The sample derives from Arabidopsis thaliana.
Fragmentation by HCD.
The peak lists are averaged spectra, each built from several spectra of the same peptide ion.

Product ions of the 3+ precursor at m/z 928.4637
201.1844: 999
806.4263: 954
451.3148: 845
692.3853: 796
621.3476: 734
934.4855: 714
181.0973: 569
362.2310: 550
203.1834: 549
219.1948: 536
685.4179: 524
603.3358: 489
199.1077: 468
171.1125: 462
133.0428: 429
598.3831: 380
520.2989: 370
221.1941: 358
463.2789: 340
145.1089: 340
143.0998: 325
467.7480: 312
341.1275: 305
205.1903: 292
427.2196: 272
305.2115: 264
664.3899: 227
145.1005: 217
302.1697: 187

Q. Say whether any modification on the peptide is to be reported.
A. Yes, it carries an iTRAQ 8-plex tag on the N-terminus, carbamidomethylation on C8 and an iTRAQ 8-plex tag on K21.

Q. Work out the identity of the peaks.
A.
m/z 451.31: y1
m/z 598.38: y2
m/z 685.42: y3
m/z 362.23: b1
m/z 463.28: b2
m/z 520.30: b3
m/z 621.35: b4
m/z 692.39: b5
m/z 806.43: b6
m/z 934.49: b7
m/z 603.34: b4-H2O
m/z 664.39: a5
m/z 171.11: int(PT-CO)
m/z 181.10: int(PT-H2O)
m/z 199.11: int(PT)
m/z 427.22: int(PTID)
m/z 133.04: immonium C(cam)
m/z 305.21: tag ion

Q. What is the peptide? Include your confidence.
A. [iTRAQ8plex]-GTGTANQC[Carbamidomethyl]PTIDGGSETFSFK[iTRAQ8plex], 0.99

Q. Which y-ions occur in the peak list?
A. y1, y2 and y3.

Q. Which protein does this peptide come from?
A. Oxygen-evolving enhancer protein 1-1, chloroplastic (PSBO1, P23321), residues 107 to 127; it is shared, with other genes numbering 1.

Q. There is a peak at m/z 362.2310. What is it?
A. m/z: 362.2310 | Ion: b1 | Description: the first residue (G), charge 1+

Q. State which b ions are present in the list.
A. b1, b2, b3, b4, b5, b6 and b7.